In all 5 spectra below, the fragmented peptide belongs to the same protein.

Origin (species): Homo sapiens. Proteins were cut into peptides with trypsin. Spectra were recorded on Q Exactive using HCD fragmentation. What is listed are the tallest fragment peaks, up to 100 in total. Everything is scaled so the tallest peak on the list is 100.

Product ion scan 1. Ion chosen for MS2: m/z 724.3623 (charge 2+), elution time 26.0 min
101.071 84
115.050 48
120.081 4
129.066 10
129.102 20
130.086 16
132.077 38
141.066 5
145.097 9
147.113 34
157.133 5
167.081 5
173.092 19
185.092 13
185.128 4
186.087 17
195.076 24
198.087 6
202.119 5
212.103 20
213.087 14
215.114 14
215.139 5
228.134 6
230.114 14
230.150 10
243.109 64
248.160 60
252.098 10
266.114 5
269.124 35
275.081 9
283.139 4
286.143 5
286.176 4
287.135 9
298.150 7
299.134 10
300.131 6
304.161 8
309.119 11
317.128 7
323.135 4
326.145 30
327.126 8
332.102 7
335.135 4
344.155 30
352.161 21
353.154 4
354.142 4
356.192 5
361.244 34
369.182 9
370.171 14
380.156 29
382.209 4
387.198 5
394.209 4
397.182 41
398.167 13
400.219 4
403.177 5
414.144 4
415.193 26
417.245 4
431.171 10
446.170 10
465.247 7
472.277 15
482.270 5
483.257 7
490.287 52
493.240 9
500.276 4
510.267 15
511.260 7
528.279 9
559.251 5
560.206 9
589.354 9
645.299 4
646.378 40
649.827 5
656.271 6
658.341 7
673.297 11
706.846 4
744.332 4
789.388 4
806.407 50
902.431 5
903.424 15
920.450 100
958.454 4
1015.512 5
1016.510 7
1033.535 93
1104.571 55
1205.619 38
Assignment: GGQTALNC[+57.0215]GVELTK
Probability: 0.99
Fragment matches:
imm Q 101.071
b2 115.050
y1-18 129.102
y1-17 130.086
internal TA-28 145.097
y1 147.113
internal AL-28 157.133
internal TA 173.092
internal AL 185.128
internal GQ 186.087
internal QT-28 202.119
internal QT-18 212.103
a3 215.114
internal LT 215.139
internal LN 228.134
internal QT 230.114
y2-18 230.150
b3 243.109
y2 248.160
internal GQT-18 269.124
internal NC[+57.0215] 275.081
internal TAL 286.176
internal GQT 287.135
internal C[+57.0215]GV 317.128
b4-18 326.145
b4-17 327.126
internal NC[+57.0215]G 332.102
b4 344.155
y3 361.244
a5 387.198
b5-18 397.182
b5-17 398.167
internal TALN 400.219
b5 415.193
internal NC[+57.0215]GV 431.171
internal C[+57.0215]GVE 446.170
y4-18 472.277
y4 490.287
b6-18 510.267
b6 528.279
y5 589.354
y6 646.378
y12-18^2 658.341
y7-17 789.388
y7 806.407
y8-17 903.424
y8 920.450
y9-17 1016.510
y9 1033.535
y10 1104.571
y11 1205.619

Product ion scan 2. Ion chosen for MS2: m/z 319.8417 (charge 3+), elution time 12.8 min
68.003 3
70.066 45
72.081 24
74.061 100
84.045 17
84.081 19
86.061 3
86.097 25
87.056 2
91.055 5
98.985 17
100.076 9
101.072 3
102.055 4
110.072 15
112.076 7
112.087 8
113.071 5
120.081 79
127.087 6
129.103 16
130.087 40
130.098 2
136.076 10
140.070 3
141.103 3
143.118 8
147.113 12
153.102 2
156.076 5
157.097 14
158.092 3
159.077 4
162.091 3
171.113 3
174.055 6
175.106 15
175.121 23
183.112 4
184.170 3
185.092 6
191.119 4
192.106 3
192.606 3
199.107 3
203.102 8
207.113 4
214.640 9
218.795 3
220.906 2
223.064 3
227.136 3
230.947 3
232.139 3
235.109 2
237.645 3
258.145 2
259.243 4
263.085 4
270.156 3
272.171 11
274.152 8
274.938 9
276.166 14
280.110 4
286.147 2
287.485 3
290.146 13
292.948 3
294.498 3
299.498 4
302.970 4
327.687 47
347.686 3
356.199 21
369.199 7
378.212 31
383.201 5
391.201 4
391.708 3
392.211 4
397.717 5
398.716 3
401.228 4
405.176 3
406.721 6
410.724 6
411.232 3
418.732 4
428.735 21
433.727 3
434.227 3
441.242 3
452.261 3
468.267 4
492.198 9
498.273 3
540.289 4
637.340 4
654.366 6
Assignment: TTTPERPR
Probability: 0.99
Fragment matches:
imm P 70.066
a1 74.061
imm E-18 84.045
imm E 102.055
imm R-17 112.087
y1-17 158.092
a2 175.106
y1 175.121
b2-18 185.092
b2 203.102
y3^2 214.640
y5^3 218.795
y4-18^2 270.156
y2 272.171
y5^2 327.687
y6^2 378.212
b7-18^2 383.201
y7^2 428.735
y4-17 540.289
y5-17 637.340
y5 654.366

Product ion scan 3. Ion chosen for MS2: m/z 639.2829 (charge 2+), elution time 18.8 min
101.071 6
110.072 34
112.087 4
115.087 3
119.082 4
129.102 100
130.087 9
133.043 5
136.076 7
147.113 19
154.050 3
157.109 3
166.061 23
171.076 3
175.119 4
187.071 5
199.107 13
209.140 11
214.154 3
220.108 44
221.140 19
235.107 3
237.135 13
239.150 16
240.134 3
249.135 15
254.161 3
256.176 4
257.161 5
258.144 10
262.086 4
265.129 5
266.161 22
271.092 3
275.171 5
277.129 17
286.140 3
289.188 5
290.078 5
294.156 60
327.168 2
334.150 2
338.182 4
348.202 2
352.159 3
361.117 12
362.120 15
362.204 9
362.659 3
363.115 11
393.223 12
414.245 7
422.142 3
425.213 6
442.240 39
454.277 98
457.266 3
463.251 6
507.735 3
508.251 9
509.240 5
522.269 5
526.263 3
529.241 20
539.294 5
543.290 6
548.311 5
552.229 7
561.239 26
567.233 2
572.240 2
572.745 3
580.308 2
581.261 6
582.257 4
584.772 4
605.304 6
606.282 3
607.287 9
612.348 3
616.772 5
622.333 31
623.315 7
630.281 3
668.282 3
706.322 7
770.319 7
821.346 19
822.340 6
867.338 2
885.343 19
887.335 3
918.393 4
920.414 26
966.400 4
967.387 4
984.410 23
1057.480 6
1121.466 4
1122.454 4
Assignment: [+57.0215]-VHVDC[+57.0215]M[+15.9949]TSQK
Probability: 0.85
Other possibilities: something unlisted (0.15)
Fragment matches:
imm Q 101.071
imm H 110.072
a1 129.102
y1-17 130.087
imm C(cam) 133.043
y1 147.113
y2-18 257.161
y2-17 258.144
a2 266.161
y2 275.171
b2 294.156
internal HVD 352.159
y3 362.204
b3 393.223
y4 463.251
b4 508.251
y9-64^2 529.241
y9-18^2 552.229
y9^2 561.239
prec-64^2 607.287
prec-18^2 630.281
b5 668.282
y6-64 706.322
y6 770.319
y7-64 821.346
y7-18 867.338
y7 885.343
y8-64 920.414
y8-18 966.400
y8-17 967.387
y8 984.410
y9 1121.466

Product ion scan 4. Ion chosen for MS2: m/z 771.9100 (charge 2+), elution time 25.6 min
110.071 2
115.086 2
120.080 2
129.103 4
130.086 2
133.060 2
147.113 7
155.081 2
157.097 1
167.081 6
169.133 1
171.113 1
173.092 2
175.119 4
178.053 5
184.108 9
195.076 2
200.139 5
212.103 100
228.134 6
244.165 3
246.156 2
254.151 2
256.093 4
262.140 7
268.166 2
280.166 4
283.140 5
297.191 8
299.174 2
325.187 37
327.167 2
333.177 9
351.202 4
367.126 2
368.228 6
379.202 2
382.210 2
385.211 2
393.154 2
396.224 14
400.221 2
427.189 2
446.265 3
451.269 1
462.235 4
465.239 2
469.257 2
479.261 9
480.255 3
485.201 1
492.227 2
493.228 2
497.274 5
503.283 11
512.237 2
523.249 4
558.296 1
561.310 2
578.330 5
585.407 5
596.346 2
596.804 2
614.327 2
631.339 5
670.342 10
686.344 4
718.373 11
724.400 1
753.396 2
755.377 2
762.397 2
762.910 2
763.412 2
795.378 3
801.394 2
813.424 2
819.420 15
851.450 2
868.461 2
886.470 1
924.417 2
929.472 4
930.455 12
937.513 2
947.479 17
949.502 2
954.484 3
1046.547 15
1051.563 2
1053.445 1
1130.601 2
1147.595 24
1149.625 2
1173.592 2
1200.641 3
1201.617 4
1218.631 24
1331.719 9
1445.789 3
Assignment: PNIATVQTSQGLADK
Probability: 0.99
Fragment matches:
y1-18 129.103
y1-17 130.086
y1 147.113
internal AT-18 155.081
internal GL 171.113
internal AT 173.092
a2 184.108
b2-17 195.076
internal NI-28 200.139
b2 212.103
internal NI 228.134
y2 262.140
a3 297.191
internal NIA 299.174
b3 325.187
y3 333.177
a4 368.228
b4-17 379.202
b4 396.224
internal NIAT 400.221
y4 446.265
y9-18^2 465.239
b5-18 479.261
b5 497.274
y5 503.283
b6-18 578.330
y6 631.339
y7 718.373
b7 724.400
prec-18^2 762.910
prec-18^2 M+1 763.412
y8 819.420
y9-18 929.472
y9-17 930.455
y9 947.479
y10 1046.547
y11 1147.595
y12 1218.631
y13 1331.719

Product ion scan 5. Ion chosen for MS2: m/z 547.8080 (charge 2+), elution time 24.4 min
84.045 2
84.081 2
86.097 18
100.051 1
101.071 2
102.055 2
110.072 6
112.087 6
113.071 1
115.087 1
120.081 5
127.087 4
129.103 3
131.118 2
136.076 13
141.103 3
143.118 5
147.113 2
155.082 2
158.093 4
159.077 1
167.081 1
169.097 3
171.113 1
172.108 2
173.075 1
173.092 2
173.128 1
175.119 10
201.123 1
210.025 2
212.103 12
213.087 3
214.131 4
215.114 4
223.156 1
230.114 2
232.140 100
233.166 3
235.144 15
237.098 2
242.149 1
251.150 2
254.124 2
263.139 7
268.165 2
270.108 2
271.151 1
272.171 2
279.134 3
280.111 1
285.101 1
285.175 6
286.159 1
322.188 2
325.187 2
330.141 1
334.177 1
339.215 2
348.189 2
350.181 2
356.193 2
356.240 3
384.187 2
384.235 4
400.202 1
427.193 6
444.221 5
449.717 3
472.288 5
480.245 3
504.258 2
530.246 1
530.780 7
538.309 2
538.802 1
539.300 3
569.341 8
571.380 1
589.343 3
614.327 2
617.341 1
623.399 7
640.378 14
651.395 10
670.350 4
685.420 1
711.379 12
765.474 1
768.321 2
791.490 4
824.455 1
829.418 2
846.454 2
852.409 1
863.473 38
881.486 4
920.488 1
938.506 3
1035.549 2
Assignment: [+57.0215]-RGIPGLPDGR
Probability: 0.85
Other possibilities: something unlisted (0.15)
Fragment matches:
imm L/I 86.097
imm R-17 112.087
internal PG-28 127.087
internal GI-28 143.118
internal PG 155.082
y1-17 158.093
internal GI 171.113
y1 175.119
internal PD 213.087
b1 214.131
y2-17 215.114
y2 232.140
b2-17 254.124
internal GIP 268.165
internal PDG 270.108
b2 271.151
internal GIPG 325.187
y3-17 330.141
y7^2 356.193
a3 356.240
b3 384.235
y4-17 427.193
y4 444.221
internal PGLPD 480.245
b5 538.309
prec-18^2 538.802
prec-17^2 539.300
y6 614.327
a6 623.399
b6 651.395
y7 711.379
y8 824.455
b8-17 846.454
b8 863.473
y9 881.486
b9 920.488

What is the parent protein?
Multifunctional protein CAD (CAD, P27708).